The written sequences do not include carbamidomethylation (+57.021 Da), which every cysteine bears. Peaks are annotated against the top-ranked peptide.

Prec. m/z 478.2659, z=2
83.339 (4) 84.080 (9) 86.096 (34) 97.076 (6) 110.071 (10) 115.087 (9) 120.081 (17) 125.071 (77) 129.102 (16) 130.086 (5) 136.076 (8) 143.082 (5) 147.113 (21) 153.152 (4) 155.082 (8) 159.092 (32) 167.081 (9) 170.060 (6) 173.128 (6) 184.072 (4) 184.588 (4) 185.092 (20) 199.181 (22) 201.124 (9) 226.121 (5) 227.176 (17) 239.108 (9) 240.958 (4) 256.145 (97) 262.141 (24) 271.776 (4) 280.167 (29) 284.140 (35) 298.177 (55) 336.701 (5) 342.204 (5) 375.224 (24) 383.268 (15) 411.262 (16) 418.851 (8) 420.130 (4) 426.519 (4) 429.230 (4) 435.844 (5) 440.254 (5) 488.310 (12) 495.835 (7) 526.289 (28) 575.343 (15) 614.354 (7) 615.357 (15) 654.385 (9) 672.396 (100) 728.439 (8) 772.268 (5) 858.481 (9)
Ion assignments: 147.113 -> y1 +K; 262.141 -> y2 +D; 375.224 -> y3 +L; 488.310 -> y4 +L; 575.343 -> y5 +S; 672.396 -> y6 +P; 336.701 -> y6^2; 858.481 -> y7 +W; 284.140 -> b2 +PW; 129.102 -> y1-18; 130.086 -> y1-17; 654.385 -> y6-18; 256.145 -> a2; 167.081 -> int. PS-18; 173.128 -> int. SL-28; 185.092 -> int. PS; 199.181 -> int. LL-28; 201.124 -> int. SL; 227.176 -> int. LL; 280.167 -> int. PSL-18; 298.177 -> int. PSL; 342.204 -> int. LLD; 411.262 -> int. PSLL; 526.289 -> int. PSLLD; 84.080 -> immonium K-17; 86.096 -> immonium L/I; 159.092 -> immonium W
Assignment: PWPSLLDK, very high
PTMs: none; Calculated mass: 954.5175 Da; Bonds covered: 7 of 7; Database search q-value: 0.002; Species: Homo sapiens; Precursor neutral mass: 954.517 Da; Residues the ladder does not order: none

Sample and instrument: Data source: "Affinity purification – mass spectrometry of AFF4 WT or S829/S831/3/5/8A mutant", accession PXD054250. Sample source (organism): Homo sapiens. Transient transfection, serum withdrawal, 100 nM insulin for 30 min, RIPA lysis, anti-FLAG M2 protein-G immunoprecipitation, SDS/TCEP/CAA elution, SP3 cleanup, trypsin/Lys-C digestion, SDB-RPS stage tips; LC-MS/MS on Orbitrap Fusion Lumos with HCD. Experimental condition: strain: HEK293T; material: cells; treatment: insulin; dose: 100 nM; time: 30 min; extract: anti-FLAG immunoprecipitation. The protease used was trypsin. Spectrometer: Orbitrap Fusion Lumos. These are deconvoluted peaks, so an ion of higher charge, the precursor included, can appear at its 1+ m/z.